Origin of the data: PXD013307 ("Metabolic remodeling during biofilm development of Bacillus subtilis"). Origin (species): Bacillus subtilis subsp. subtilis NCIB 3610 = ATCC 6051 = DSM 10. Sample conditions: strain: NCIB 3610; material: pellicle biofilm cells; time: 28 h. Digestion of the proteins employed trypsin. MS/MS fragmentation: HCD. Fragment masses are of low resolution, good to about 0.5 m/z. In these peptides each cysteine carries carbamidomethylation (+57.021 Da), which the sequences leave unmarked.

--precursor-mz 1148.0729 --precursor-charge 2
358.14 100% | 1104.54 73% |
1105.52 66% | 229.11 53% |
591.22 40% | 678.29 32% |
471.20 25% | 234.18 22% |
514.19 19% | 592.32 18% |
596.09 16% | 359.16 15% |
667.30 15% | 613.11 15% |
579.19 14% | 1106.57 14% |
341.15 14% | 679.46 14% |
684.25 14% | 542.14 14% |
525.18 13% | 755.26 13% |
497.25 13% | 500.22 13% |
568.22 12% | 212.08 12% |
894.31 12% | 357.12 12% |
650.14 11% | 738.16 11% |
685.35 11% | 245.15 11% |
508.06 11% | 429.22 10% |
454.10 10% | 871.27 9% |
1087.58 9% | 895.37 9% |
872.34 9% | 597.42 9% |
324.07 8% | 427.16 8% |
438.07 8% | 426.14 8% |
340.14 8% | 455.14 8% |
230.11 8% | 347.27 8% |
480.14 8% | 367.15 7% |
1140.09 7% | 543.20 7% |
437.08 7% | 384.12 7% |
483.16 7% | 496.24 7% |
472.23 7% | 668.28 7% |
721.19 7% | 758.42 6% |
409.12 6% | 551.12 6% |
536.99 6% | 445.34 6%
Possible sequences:
1. NNEIAAAACYLPLSESPFISK | 99%
PTMs: only the fixed ones
Formula: C102H159N25O33S
Calculated mass: 2294.1253 Da
Precursor error: +2.6 ppm
Bonds covered: 13 of 20
Protein match: Cyclic di-AMP synthase CdaA (cdaA, Q45589)
Location: 178-198
Protein's organism: Bacillus subtilis
Neutral mass: 2294.131 Da
Stretches of unproven order: C9-L11, P12-L13, S14-E15, P17-F18, S20-K21
Interpreted peaks:
- 234.18: y2
- 347.27: y3
- 591.22: y5
- 678.29: y6
- 894.31: y8
- 1104.54: y10
- 229.11: b2
- 358.14: b3
- 471.20: b4
- 542.14: b5
- 613.11: b6
- 684.25: b7
- 755.26: b8
- 1087.58: y10-17
- 212.08: b2-17
- 340.14: b3-18
- 341.15: b3-17
- 454.10: b4-17
- 525.18: b5-17
- 596.09: b6-17
- 667.30: b7-17
- 738.16: b8-17
- 514.19: a5
- 359.16: b3 M+1
- 472.23: b4 M+1
- 592.32: y5 M+1
- 668.28: b7-17 M+1
- 679.46: y6 M+1
- 895.37: y8 M+1